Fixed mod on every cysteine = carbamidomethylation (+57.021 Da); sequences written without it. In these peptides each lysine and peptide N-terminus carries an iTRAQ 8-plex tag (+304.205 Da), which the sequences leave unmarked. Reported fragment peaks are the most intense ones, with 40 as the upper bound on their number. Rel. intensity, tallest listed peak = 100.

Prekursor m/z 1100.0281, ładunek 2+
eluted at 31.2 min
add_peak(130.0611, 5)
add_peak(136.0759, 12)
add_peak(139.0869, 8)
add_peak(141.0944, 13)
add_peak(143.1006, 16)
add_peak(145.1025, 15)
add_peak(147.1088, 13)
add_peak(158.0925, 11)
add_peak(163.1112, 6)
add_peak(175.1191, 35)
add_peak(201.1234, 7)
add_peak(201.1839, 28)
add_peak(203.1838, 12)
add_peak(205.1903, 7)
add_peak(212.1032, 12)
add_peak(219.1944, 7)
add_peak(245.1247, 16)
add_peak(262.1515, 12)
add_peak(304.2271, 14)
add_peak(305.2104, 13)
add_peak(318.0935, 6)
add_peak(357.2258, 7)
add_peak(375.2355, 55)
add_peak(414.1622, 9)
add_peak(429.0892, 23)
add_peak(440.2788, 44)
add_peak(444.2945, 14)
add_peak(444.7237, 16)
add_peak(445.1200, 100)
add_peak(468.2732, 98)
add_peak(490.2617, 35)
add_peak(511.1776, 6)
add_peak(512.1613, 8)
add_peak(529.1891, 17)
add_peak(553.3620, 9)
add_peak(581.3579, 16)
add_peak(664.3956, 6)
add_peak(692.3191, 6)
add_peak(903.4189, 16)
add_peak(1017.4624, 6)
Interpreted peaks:
* 175.1191 = y_1 +R
* 262.1515 = y_2 +S
* 375.2355 = y_3 +I
* 490.2617 = y_4 +D
* 692.3191 = y_6 +SD
* 903.4189 = y_8 +PN
* 1017.4624 = y_9 +N
* 468.2732 = b_1 +Y
* 581.3579 = b_2 +I
* 158.0925 = y_1-NH3
* 245.1247 = y_2-NH3
* 357.2258 = y_3-H2O
* 664.3956 = b_3-H2O
* 440.2788 = a_1
* 553.3620 = a_2
* 201.1234 = int(IS)
* 212.1032 = int(NP)
* 318.0935 = int(SDD)
* 414.1622 = int(PNSD)
* 529.1891 = int(PNSDD)
* 136.0759 = imm(Y)
* 305.2104 = intact tag
Interpretation: YITQENENPNSDDISR
ID confidence: 99%
Competing matches: nothing close
Chemical formula: C84[13C]7H143N26[15N]O36; Theoretical neutral mass: 2198.0394 Da; Mass error: +1.0 ppm; Explained intensity: 59%; Cleavages seen: 9 of 15; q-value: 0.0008; Order taken from the database: T3-E7, P9-N10, S11-D12

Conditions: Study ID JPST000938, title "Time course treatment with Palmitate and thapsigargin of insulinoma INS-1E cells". Species sampled: Rattus rattus. Experimental condition: material: INS-1E insulinoma cells; strain: INS-1E. The digesting enzyme was trypsin. Instrument: LTQ Orbitrap Velos, HCD.